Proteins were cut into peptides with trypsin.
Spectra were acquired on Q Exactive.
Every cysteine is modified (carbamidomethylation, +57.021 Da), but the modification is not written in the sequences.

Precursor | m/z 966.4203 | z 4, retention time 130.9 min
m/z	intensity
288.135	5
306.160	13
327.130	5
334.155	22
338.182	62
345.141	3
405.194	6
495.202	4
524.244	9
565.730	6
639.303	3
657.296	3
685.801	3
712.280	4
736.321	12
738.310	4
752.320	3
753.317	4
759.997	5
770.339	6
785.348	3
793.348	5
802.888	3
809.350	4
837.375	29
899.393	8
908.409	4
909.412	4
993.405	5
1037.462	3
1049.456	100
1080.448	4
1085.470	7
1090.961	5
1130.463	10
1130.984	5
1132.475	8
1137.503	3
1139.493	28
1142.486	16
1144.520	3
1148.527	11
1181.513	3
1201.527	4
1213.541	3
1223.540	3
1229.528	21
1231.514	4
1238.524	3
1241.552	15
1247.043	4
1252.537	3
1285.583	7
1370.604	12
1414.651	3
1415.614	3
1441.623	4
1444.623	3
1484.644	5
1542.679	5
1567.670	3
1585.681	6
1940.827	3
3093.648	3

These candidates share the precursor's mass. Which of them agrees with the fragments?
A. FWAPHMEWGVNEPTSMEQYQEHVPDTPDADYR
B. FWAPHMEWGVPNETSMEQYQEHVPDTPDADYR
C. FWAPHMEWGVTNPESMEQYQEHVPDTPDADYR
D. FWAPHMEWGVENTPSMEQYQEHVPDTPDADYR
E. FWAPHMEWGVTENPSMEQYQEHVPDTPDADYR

D; FWAPHMEWGVENTPSMEQYQEHVPDTPDADYR. Matches (b and y ions) = 20 for A, 19 for B, 19 for C, 26 for D and 23 for E.

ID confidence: near certain, 99%
Fragment annotation: 338.182 -> y2, 524.244 -> y4, 736.321 -> y6, 837.375 -> y7, 1049.456 -> y9, 1148.527 -> y10, 1285.583 -> y11, 1542.679 -> y13, 1090.961 -> y18²⁺, 1139.493 -> y19²⁺, 759.997 -> y19³⁺, 1247.043 -> y21²⁺, 334.155 -> b2, 405.194 -> b3, 639.303 -> b5, 770.339 -> b6, 899.393 -> b7, 1085.470 -> b8, 1142.486 -> b9, 1241.552 -> b10, 1370.604 -> b11, 685.801 -> b11²⁺, 1484.644 -> b12, 1585.681 -> b13, 793.348 -> b13²⁺, 1137.503 -> b29³⁺, 908.409 -> y15-H2O²⁺, 1130.984 -> y19-NH3²⁺, 1181.513 -> y20-NH3²⁺, 1238.524 -> y21-NH3²⁺, 1223.540 -> b10-H2O, 1567.670 -> b13-H2O, 306.160 -> a2, 327.130 -> int. ENT-H2O, 345.141 -> int. ENT, 495.202 -> int. PHME